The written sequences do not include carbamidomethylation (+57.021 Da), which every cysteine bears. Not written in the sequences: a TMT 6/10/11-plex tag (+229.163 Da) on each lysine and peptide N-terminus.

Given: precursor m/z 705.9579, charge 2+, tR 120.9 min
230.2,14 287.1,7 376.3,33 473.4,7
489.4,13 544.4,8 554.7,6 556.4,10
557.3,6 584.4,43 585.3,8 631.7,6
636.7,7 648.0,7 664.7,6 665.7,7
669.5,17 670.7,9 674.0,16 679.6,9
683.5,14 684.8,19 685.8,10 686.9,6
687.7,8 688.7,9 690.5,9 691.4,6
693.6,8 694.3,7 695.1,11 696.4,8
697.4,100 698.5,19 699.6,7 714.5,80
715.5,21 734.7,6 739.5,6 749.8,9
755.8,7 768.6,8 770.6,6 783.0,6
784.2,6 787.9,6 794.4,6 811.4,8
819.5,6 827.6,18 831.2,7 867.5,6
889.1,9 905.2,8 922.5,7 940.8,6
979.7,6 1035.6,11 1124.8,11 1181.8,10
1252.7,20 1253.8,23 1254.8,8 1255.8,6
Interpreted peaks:
mz,ion
376.3,y1
489.4,y2
714.5,y4
827.6,y5
940.8,y6
1124.8,y8
287.1,b1
584.4,b4
794.4,b6
922.5,b7
1035.6,b8
556.4,a4
669.5,a5
585.3,b4 isotope
715.5,y4 isotope
Rank 1: GPSLIPQIK (high, 99%)
PTMs: only the fixed ones
Molecular formula: C60[13C]8H117N13[15N]2O16
Calculated monoisotopic mass: 1409.9012 Da
Error: +0.0 ppm
Neutral mass: 1409.901 Da

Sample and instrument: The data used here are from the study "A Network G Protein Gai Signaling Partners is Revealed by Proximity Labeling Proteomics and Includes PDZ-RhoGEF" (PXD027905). The sample originates from Homo sapiens. Cleaved with trypsin. Fragmentation: CID; instrument: Orbitrap Fusion. Fragment masses are of low resolution, good to about 0.5 m/z.